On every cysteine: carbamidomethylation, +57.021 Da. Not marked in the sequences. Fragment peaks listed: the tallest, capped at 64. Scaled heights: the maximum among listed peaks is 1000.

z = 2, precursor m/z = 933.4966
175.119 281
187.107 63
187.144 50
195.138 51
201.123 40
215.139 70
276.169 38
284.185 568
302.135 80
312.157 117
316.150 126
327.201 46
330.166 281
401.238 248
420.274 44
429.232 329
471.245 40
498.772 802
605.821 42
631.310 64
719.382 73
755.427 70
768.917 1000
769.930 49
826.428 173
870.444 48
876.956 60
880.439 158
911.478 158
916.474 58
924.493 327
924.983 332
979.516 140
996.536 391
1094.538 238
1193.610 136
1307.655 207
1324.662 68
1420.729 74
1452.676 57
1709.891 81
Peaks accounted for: 175.119 y1; 187.144 a2; 201.123 internal-VT; 215.139 b2; 312.157 b3-H2O; 316.150 internal-TDV; 327.201 internal-VLN; 330.166 b3; 401.238 a4; 429.232 b4; 498.772 y8^2; 605.821 y10^2; 719.382 y12^2; 755.427 b7; 768.917 y13^2; 826.428 y14^2; 876.956 y15^2; 880.439 y7-NH3; 924.493 precursor-H2O^2; 924.983 precursor-NH3^2; 979.516 y8-NH3; 996.536 y8; 1094.538 y9-NH3; 1193.610 y10-NH3; 1307.655 y11-NH3; 1324.662 y11; 1420.729 y12-NH3
Sequences that fit:
  ITDVLNVDVTGFFNRR (prob. 99%)
Precursor error: -0.5 ppm
Share of listed intensity explained: 81%
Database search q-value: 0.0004
Protein: TonB family protein (MXAN_0821, Q1DE39)
Organism: Myxococcus xanthus

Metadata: The sample derives from Myxococcus xanthus DK 1622. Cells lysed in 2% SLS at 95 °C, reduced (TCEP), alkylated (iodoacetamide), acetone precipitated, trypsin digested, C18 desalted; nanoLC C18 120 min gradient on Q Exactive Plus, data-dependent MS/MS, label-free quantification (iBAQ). Recorded for this sample: strain: DK1622 derivative. The peptides result from digestion with trypsin.